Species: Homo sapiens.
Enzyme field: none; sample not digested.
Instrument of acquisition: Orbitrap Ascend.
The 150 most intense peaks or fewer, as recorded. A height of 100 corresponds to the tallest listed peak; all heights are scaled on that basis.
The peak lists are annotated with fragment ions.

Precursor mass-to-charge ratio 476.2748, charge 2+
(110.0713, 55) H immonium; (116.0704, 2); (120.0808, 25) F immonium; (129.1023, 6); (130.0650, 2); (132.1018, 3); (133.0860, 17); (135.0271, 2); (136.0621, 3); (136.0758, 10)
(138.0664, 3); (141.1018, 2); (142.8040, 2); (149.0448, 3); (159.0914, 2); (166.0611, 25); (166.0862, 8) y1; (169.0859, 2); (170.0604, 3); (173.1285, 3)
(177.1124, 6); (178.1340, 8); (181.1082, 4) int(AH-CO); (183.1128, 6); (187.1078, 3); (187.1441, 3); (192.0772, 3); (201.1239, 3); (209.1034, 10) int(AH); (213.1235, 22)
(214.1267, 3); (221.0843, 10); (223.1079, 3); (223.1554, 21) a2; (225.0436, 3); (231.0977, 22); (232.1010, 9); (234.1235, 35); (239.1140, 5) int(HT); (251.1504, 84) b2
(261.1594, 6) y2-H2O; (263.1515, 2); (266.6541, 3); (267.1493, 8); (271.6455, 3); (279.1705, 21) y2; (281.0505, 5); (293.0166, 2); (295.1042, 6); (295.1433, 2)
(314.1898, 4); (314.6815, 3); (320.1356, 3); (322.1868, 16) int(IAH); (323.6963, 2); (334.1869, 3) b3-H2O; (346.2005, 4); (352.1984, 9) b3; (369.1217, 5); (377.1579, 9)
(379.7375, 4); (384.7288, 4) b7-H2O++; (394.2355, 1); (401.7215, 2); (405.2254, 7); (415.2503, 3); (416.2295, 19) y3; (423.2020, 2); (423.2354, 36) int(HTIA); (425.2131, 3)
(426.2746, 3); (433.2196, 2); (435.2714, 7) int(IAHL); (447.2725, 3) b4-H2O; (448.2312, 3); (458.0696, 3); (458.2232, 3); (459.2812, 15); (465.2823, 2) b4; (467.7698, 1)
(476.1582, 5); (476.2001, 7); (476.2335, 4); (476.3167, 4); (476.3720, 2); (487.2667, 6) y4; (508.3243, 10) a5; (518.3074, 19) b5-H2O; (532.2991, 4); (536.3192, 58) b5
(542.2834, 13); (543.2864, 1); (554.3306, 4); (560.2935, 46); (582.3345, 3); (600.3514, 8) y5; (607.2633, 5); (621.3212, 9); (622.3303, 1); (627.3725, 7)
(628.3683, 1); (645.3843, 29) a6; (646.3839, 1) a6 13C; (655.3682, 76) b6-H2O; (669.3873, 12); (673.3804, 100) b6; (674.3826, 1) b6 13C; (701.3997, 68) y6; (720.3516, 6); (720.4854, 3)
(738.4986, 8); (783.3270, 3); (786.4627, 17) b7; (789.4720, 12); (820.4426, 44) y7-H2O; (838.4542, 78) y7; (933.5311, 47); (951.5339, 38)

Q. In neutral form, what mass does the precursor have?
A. In daltons, 950.535, from (m/z − 1.00728) × 2.

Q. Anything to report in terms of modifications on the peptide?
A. No reportable modification.

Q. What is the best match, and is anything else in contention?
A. IHTIAHLF 0.99

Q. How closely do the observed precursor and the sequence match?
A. Calculated m/z 476.2742 implies an error of +1.3 ppm.

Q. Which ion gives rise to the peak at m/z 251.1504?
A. m/z 251.1504 is b2: the first 2 residues (IH), charge 1+.

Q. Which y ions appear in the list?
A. y1, y2, y3, y4, y5, y6 and y7.

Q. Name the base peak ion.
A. m/z 673.3804, ion b6, the first 6 residues (IHTIAH), charge 1+.